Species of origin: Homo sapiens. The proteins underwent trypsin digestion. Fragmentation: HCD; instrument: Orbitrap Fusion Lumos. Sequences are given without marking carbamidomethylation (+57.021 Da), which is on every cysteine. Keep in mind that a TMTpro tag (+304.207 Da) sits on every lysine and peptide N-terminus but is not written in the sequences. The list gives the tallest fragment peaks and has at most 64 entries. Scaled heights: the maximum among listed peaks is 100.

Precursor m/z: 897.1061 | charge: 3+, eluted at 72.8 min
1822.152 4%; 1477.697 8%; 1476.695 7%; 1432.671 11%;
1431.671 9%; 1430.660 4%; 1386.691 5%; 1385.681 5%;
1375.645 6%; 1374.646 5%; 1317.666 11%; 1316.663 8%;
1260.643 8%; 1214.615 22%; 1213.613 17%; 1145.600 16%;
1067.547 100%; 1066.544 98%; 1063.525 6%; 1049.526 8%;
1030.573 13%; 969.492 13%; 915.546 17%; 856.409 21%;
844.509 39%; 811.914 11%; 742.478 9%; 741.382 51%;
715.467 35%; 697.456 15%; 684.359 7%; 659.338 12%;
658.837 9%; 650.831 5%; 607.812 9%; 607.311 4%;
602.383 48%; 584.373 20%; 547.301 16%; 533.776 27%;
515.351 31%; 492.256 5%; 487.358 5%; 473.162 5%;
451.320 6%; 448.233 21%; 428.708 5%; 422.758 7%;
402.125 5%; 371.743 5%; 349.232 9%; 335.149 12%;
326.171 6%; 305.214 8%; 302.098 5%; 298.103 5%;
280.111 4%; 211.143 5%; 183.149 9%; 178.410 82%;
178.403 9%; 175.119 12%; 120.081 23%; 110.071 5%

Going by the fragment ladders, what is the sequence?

With a charge of 3+, the precursor at m/z 897.1061 amounts to 2688.296 Da as a neutral molecule.

y ladder from the C-terminus, baseline water + proton = 19.018:
y1 175.119: +156.101 = R
y2 335.149: +160.030 = C(+57.02)
y3 448.233: +113.084 = L/I
y4 547.301: +99.068 = V
y5 684.359: +137.058 = H
y6 741.382: +57.023 = G
y7 856.409: +115.027 = D
y8 969.492: +113.083 = L/I
y9 1066.544: +97.052 = P
y10 1213.613: +147.069 = F
y12 1430.660: +217.047 = a gap consistent with C(+57.02) + G
What remains between the final y ion and the whole peptide (MH+)? 1258.64 = a gap, left open

The b-ion series, read from the N-terminus, with a start of 1.007 (one proton):
b2 515.351: +514.344 = a gap consistent with L/I + P, after taking off the terminal +304.21
b3 602.383: +87.032 = S
b4 715.467: +113.084 = L/I
b5 844.509: +129.042 = E
b6 915.546: +71.037 = A
b7 1030.573: +115.027 = D
b8 1145.600: +115.027 = D
b10 1316.663: +171.063 = a gap consistent with G + N
b11 1476.695: +160.032 = C(+57.02)

Across the two ladders, b 1145.600 to the complement of y 1430.660: 114.05 = N
Across the two ladders, b 1316.663 to the complement of y 1430.660: 57.01 = G

These singly charged ions give only part of the sequence: [514.344]SLEADDNGCFPLDGHVLCR. L = Leu or Ile.

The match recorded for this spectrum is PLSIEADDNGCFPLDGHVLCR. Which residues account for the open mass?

Gap 514.344 -> [TMTpro]-PL (514.344)
The whole peptide comes to 2688.296 Da, against 2688.296 measured.

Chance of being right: 99%
Fragment annotation:
  1067.547 y9+i
  1066.544 y9
  741.382 y6
  602.383 b3
  844.509 b5
  715.467 b4
  515.351 b2
  533.776 y9²⁺
  120.081 F immonium
  1214.615 y10+i
  856.409 y7
  448.233 y3
  584.373 b3-H2O
  915.546 b6
  1213.613 y10
  547.301 y4
  1145.600 b8
  697.456 b4-H2O
  969.492 y8
  1030.573 b7
  335.149 y2
  175.119 y1
  1317.666 b10+i
  183.149 internal PL-CO
  1316.663 b10
  305.214 whole tag
  1049.526 y9-NH3
  1477.697 b11+i
  1476.695 b11
  684.359 y5
  326.171 internal PLD
  110.071 H immonium
  487.358 a2
  428.708 y7²⁺
  402.125 internal DDNG
  211.143 internal PL
  302.098 internal ADD
  1430.660 y12
  607.311 y10²⁺